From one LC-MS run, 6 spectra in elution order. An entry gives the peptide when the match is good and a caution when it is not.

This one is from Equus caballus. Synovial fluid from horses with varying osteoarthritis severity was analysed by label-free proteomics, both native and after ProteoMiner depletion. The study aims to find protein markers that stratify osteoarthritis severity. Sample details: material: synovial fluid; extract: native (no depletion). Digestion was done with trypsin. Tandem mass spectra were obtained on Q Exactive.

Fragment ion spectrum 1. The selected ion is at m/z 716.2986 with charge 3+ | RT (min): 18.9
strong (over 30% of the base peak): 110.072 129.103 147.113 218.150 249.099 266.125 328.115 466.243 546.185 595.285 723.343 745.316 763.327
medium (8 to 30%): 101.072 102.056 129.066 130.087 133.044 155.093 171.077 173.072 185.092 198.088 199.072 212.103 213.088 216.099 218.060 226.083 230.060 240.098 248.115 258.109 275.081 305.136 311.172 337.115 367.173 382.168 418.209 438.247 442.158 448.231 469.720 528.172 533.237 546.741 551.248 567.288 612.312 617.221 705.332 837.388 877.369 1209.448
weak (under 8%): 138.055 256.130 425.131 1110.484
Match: HQTVEQNTDGC(cam)NPDDW(diox)AK
Match confidence: highly likely
Not ruled out: none found
Modified residues: carbamidomethylation on C11 and dioxidation on W16
Matched peaks: 147.113 y_1 +K; 218.150 y_2 +A; 551.248 y_4 +DW(diox); 763.327 y_6 +PD; 382.168 y_6(2+); 877.369 y_7 +N; 1209.448 y_10 +DGC(cam); 266.125 b_2 +HQ; 367.173 b_3 +T; 466.243 b_4 +V; 595.285 b_5 +E; 723.343 b_6 +Q; 837.388 b_7 +N; 469.720 b_8(2+) +T; 1110.484 b_10 +DG; 129.103 y_1-H2O; 130.087 y_1-NH3; 418.209 y_3-H2O; 533.237 y_4-H2O; 745.316 y_6-H2O; 248.115 b_2-H2O; 249.099 b_2-NH3; 448.231 b_4-H2O; 705.332 b_6-H2O; 546.741 b_10-H2O(2+); 438.247 a_4; 567.288 a_5; 185.092 internal PD-CO; 198.088 internal NT-H2O; 212.103 internal NP; 213.088 internal PD; 216.099 internal NT; 218.060 internal GC(cam); 240.098 internal EQ-H2O; 258.109 internal EQ; 275.081 internal C(cam)N; 328.115 internal PDD; 442.158 internal NPDD; 546.185 internal PDDW(diox); 617.221 internal PDDW(diox)A; 101.072 imm(Q); 102.056 imm(E); 110.072 imm(H); 133.044 imm(C(cam))

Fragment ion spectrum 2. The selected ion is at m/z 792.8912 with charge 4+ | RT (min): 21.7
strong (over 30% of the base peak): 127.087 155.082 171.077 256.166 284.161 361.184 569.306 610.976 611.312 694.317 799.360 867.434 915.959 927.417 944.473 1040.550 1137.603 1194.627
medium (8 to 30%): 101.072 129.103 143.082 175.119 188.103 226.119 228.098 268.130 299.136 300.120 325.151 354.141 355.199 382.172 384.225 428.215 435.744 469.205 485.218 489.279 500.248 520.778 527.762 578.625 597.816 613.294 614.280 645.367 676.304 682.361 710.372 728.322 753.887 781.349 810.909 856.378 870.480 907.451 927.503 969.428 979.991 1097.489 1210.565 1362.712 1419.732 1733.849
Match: GAP(ox)GEKGEGGAP(ox)GIAGPP(ox)GGSGPAGPP(ox)GPQGVKGER
Match confidence: more likely than not
Not ruled out: none found
Matched peaks: 175.119 y_1 +R; 361.184 y_3 +GE; 489.279 y_4 +K; 645.367 y_6 +GV; 870.480 y_8 +PQ; 435.744 y_8(2+); 927.503 y_9 +G; 1040.550 y_10 +P(ox); 520.778 y_10(2+); 1137.603 y_11 +P; 569.306 y_11(2+); 1194.627 y_12 +G; 597.816 y_12(2+); 1362.712 y_14 +PA; 1419.732 y_15 +G; 710.372 y_15(2+); 753.887 y_16(2+) +S; 810.909 y_18(2+) +GG; 1733.849 y_19 +P(ox); 867.434 y_19(2+); 578.625 y_19(3+); 915.959 y_20(2+) +P; 610.976 y_20(3+); 944.473 y_21(2+) +G; 979.991 y_22(2+) +A; 299.136 b_4; 613.294 b_7 +EKG; 799.360 b_9 +EG; 856.378 b_10 +G; 927.417 b_11 +A; 1097.489 b_13 +P(ox)G; 1210.565 b_14 +I; 907.451 y_20-NH3(2+); 781.349 b_9-H2O; 101.072 a_2; 127.087 internal GP-CO; 143.082 internal P(ox)G-CO; 155.082 internal GP; 171.077 internal P(ox)G; 226.119 internal PQ; 228.098 internal P(ox)GG; 268.130 internal GPP(ox); 284.161 internal P(ox)GI; 300.120 internal P(ox)GE; 325.151 internal GPP(ox)G; 355.199 internal AP(ox)GI; 428.215 internal P(ox)GEK; 469.205 internal PP(ox)GGSG; 614.280 internal P(ox)GEKGE; 611.312 y_20(3+) isotope

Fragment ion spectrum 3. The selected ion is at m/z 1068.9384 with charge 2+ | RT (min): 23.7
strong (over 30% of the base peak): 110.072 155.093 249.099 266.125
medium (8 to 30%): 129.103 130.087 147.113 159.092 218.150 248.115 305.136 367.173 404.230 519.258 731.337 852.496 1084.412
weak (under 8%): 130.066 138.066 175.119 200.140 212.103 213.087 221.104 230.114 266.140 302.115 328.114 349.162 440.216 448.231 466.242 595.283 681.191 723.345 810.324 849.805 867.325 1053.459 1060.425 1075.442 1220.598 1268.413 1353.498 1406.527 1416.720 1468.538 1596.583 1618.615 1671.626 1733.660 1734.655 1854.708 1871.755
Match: HQTVEQNTDGC(cam)NPDDWAK and a sodium ion in place of a proton (+21.982 Da), position not fixed by the fragments
Match confidence: highly likely
Not ruled out: none found
Matched peaks: 147.113 y_1 +K; 218.150 y_2 +A; 404.230 y_3 +W; 519.258 y_4 +D; 731.337 y_6 +PD; 1671.626 y_14; 1871.755 y_16 +TV; 266.125 b_2 +HQ; 367.173 b_3 +T; 466.242 b_4 +V; 595.283 b_5 +E; 723.345 b_6 +Q; 1075.442 b_9 +NTD(na); 1406.527 b_12 +GC(cam)N; 1618.615 b_14 +PD; 1733.660 b_15 +D; 867.325 b_15(2+); 129.103 y_1-H2O; 130.087 y_1-NH3; 200.140 y_2-H2O; 248.115 b_2-H2O; 249.099 b_2-NH3; 349.162 b_3-H2O; 448.231 b_4-H2O; 1060.425 prec-NH3(2+); 212.103 internal NP; 213.087 internal PD; 230.114 internal QT; 302.115 internal DW; 328.114 internal PDD; 110.072 imm(H); 159.092 imm(W); 1734.655 b_15 isotope

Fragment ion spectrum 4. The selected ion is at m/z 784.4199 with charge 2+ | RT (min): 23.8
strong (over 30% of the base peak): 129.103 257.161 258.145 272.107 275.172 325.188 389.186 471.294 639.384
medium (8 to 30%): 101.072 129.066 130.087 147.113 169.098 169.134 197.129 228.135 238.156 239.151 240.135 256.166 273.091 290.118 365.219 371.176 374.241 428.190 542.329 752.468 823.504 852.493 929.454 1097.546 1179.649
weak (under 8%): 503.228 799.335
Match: unidentified

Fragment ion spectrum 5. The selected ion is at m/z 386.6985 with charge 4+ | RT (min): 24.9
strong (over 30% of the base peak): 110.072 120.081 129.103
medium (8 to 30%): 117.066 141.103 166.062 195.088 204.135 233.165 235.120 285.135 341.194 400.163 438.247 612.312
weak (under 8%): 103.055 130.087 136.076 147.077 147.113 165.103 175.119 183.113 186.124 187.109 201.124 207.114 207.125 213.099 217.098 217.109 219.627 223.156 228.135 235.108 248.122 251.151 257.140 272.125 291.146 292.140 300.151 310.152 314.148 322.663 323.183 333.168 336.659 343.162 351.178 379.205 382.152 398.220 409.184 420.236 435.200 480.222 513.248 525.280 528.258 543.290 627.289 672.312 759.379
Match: (cam)-SKDFHLFSSPHGK
Match confidence: about even
Not ruled out: SKDFH(cam)LFSSPHGK [less likely]; SK(cam)DFHLFSSPHGK [less likely]
Localization is not certain.
Matched peaks (first sequence): 147.113 y_1 +K; 204.135 y_2 +G; 341.194 y_3 +H; 438.247 y_4 +P; 219.627 y_4(2+); 525.280 y_5 +S; 612.312 y_6 +S; 759.379 y_7 +F; 672.312 b_5; 336.659 b_5(2+); 129.103 y_1-H2O; 130.087 y_1-NH3; 186.124 y_2-H2O; 187.109 y_2-NH3; 323.183 y_3-H2O; 420.236 y_4-H2O; 117.066 a_1; 195.088 internal HG; 207.114 internal FS-CO; 207.125 internal PH-CO; 217.098 internal FS-H2O; 223.156 internal HL-CO; 235.108 internal FS; 235.120 internal PH; 251.151 internal HL; 257.140 internal FH-CO; 272.125 internal SSP; 285.135 internal FH; 292.140 internal PHG; 398.220 internal FHL; 400.163 internal DFH; 409.184 internal SSPH; 513.248 internal DFHL; 528.258 internal KDFH; 110.072 imm(H); 120.081 imm(F)

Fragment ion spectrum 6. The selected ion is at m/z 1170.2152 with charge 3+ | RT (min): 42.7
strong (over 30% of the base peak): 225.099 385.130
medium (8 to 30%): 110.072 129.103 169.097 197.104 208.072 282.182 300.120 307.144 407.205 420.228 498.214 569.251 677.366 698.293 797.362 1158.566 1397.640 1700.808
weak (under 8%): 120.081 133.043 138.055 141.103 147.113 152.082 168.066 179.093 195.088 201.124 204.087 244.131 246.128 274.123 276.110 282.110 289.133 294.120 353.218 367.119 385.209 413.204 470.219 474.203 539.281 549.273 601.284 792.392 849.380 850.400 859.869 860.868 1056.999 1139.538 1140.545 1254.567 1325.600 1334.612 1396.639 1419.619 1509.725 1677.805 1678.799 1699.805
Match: SHC(cam)IAEVKEDDLPSDLPALAADFAEDKEIC(cam)K with a sodium ion in place of a proton (+21.982 Da) (unlocalised)
Match confidence: highly likely
Not ruled out: none found
Matched peaks: 147.113 y_1 +K; 307.144 y_2 +C(cam); 420.228 y_3 +I; 549.273 y_4 +E; 677.366 y_5 +K; 792.392 y_6 +D; 1139.538 y_9 +FAE; 1254.567 y_10 +D; 1325.600 y_11 +A; 1396.639 y_12 +A; 1509.725 y_13 +L; 1677.805 y_15 +PA; 225.099 b_2 +SH; 385.130 b_3 +C(cam); 498.214 b_4 +I; 569.251 b_5 +A; 698.293 b_6 +E; 797.362 b_7 +V; 1419.619 b_12; 859.869 b_15(2+) +PSD; 1056.999 b_19(2+); 129.103 y_1-H2O; 289.133 y_2-H2O; 367.119 b_3-H2O; 197.104 a_2; 470.219 a_4; 141.103 internal PA-CO; 169.097 internal PA; 244.131 internal DK; 246.128 internal C(cam)I-CO; 274.123 internal C(cam)I; 282.110 internal PSD-H2O; 282.182 internal LPA; 300.120 internal PSD; 353.218 internal PALA; 413.204 internal DLPS; 474.203 internal C(cam)IAE; 539.281 internal PALAAD; 110.072 imm(H); 120.081 imm(F); 133.043 imm(C(cam)); 1140.545 y_9 isotope; 1678.799 y_15 isotope